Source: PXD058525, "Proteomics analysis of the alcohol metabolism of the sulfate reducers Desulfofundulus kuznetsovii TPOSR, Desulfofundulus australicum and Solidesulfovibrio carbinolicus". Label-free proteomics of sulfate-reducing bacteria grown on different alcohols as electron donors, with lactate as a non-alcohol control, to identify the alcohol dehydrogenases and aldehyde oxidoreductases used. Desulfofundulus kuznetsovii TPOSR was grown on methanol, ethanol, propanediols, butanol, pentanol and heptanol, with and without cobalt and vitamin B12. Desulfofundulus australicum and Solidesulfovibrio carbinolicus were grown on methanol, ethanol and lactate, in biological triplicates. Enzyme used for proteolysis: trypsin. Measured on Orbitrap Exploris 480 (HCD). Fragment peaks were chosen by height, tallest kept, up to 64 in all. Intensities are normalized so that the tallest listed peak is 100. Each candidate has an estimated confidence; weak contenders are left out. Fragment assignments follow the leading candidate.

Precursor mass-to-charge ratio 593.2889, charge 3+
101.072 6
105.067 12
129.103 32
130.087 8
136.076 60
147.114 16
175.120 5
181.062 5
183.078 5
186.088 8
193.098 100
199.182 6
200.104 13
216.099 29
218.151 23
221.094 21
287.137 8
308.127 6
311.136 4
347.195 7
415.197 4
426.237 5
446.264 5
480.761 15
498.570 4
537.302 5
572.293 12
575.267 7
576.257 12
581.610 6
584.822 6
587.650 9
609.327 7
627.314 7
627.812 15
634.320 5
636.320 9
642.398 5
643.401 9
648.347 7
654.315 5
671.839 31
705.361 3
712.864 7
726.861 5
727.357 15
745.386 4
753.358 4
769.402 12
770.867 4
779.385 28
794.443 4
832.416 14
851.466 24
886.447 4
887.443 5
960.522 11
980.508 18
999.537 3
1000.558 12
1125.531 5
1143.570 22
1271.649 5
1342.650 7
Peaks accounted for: immonium Q = 101.072 | y1-H2O = 129.103 | y1-NH3 = 130.087 | immonium Y = 136.076 | y1 = 147.114 | a2 = 193.098 | QA internal = 200.104 | SQ internal = 216.099 | y2 = 218.151 | b2 = 221.094 | SQA internal = 287.137 | b3 = 308.127 | y3 = 347.195 | SQAQ internal = 415.197 | y8(2+) = 426.237 | y4 = 446.264 | y10(2+) = 572.293 | b11-H2O(2+) = 576.257 | y5 = 609.327 | y11-H2O(2+) = 627.314 | y11-NH3(2+) = 627.812 | y11(2+) = 636.320 | y12(2+) = 671.839 | y13-H2O(2+) = 726.861 | y13-NH3(2+) = 727.357 | y14-NH3(2+) = 770.867 | y14(2+) = 779.385 | y7 = 794.443 | y8 = 851.466 | y9 = 980.508 | y10 = 1143.570
Likeliest peptide: GYSQAQYEGGKYVEAK
Conf.: 0.99
Other contenders: none
Modified residues: none | Elemental formula: C79H116N20O27 | Monoisotopic mass: 1776.8319 Da | Precursor mass error: +7.3 ppm | Explained intensity: 71% | Neutral mass: 1776.845 Da